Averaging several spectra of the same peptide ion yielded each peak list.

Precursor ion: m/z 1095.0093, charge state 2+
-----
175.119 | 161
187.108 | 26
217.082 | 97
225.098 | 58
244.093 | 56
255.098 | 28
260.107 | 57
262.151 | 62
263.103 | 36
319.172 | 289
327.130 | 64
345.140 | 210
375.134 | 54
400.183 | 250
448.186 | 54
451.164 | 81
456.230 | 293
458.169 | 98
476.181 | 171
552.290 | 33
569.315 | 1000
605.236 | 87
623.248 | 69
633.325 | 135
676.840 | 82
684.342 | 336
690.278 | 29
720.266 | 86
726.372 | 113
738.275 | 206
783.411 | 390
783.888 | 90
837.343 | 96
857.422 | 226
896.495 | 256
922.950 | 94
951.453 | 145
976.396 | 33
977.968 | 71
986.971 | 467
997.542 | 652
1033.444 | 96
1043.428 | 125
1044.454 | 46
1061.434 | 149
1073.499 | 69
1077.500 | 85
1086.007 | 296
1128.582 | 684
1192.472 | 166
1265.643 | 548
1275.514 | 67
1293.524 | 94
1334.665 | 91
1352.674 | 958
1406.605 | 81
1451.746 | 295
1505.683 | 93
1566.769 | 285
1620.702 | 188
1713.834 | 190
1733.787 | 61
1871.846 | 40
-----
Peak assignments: 175.119 y1, 187.108 int VS, 217.082 b2, 225.098 int SH, 244.093 int DAG, 260.107 int AGM, 262.151 y2, 263.103 int FD, 319.172 y3, 327.130 b4-H2O, 345.140 b4, 375.134 int DAGM, 448.186 a5, 451.164 int GMFD, 456.230 y4, 458.169 b5-H2O, 476.181 b5, 552.290 y5-NH3, 569.315 y5, 605.236 b6-H2O, 623.248 b6, 633.325 y11++, 676.840 y12++, 684.342 y6, 720.266 b7-H2O, 726.372 y13++, 738.275 b7, 783.411 y7, 783.888 y14++, 837.343 b8, 857.422 y15++, 896.495 y8, 922.950 y16++, 951.453 y17++, 977.968 y18-H2O++, 986.971 y18++, 997.542 y9, 1033.444 a10, 1043.428 b10-H2O, 1061.434 b10, 1086.007 parent-H2O++, 1128.582 y10, 1192.472 b11, 1265.643 y11, 1275.514 b12-H2O, 1293.524 b12, 1334.665 y12-H2O, 1352.674 y12, 1406.605 b13, 1451.746 y13, 1505.683 b14, 1566.769 y14, 1620.702 b15, 1713.834 y15, 1733.787 b16
Putative peptide: TDAGMFDVSHMTIVDLHGSR
Probability correct: 99%
Next best: none in contention
Mods: none; Elemental formula: C92H145N27O31S2; Explained intensity: 95%

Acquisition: Organism(s): Escherichia coli. Fragmentation was carried out by HCD.